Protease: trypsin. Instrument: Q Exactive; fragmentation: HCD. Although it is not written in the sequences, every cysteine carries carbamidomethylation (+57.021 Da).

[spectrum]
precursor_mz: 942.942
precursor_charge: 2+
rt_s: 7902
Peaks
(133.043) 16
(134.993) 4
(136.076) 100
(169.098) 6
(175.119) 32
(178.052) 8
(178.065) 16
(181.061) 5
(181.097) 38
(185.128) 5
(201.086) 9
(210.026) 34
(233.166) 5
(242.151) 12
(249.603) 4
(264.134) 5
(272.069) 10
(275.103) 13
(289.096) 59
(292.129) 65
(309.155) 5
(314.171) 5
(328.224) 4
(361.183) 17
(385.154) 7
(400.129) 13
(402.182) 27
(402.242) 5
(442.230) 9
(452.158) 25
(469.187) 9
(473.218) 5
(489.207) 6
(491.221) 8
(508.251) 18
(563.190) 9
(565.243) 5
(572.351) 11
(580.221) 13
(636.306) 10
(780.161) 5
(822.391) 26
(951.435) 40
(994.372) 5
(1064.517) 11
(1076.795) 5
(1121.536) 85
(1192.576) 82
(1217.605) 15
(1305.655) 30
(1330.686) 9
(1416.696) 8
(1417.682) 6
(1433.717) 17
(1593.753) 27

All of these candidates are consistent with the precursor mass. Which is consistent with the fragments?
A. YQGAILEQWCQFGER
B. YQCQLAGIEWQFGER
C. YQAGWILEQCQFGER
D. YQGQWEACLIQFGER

Candidate B.

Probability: 0.99
Annotation:
imm C(cam) 133.043
imm Y 136.076
y1 175.119
internal LA 185.128
internal QL 242.151
a2 264.134
b2-NH3 275.103
internal QC 289.096
b2 292.129
y3 361.183
internal CQL 402.182
b3 452.158
internal CQLA 473.218
y4-NH3 491.221
y4 508.251
b4-NH3 563.190
b4 580.221
y5 636.306
y6 822.391
y7 951.435
y8 1064.517
y9 1121.536
y10 1192.576
y11 1305.655
y12-NH3 1416.696
y12 1433.717
y13 1593.753